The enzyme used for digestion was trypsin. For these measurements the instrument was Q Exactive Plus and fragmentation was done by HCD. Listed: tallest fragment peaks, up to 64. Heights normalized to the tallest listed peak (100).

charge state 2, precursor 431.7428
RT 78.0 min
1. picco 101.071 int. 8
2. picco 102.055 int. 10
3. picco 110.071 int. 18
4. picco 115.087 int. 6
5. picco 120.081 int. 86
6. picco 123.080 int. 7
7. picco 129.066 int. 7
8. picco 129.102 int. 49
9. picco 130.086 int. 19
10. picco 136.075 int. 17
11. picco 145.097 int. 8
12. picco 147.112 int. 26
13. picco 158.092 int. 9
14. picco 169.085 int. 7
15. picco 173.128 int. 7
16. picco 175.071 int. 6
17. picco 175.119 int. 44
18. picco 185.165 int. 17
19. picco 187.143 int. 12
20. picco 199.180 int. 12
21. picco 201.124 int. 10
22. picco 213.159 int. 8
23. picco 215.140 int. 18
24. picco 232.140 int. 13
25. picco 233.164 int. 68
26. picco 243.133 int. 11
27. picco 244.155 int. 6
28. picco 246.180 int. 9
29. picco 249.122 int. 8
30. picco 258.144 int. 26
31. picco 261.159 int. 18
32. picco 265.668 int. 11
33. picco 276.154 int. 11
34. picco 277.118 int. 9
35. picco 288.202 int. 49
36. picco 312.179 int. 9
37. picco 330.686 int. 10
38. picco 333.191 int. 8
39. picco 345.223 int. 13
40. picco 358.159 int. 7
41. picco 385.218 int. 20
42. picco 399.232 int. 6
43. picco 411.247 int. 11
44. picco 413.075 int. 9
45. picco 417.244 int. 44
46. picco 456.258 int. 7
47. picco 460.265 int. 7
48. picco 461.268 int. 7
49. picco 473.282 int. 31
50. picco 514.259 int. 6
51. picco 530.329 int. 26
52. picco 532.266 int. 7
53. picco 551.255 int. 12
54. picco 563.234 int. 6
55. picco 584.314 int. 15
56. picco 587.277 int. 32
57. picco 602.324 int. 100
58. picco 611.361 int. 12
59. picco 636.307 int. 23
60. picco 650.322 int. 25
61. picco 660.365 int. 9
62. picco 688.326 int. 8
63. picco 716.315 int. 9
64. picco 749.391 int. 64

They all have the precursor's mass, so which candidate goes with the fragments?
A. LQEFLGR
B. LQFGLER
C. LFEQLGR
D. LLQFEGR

Which one? C, LFEQLGR. Looking at matched b and y ions, we get 4 for A, 3 for B, 7 for C and 4 for D.

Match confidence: 0.99
Peaks accounted for:
| m/z | ion |
|---|---|
| 101.071 | imm(Q) |
| 102.055 | imm(E) |
| 120.081 | imm(F) |
| 158.092 | y1-NH3 |
| 175.119 | y1 |
| 232.140 | y2 |
| 233.164 | a2 |
| 261.159 | b2 |
| 345.223 | y3 |
| 456.258 | y4-NH3 |
| 473.282 | y4 |
| 584.314 | y5-H2O |
| 602.324 | y5 |
| 749.391 | y6 |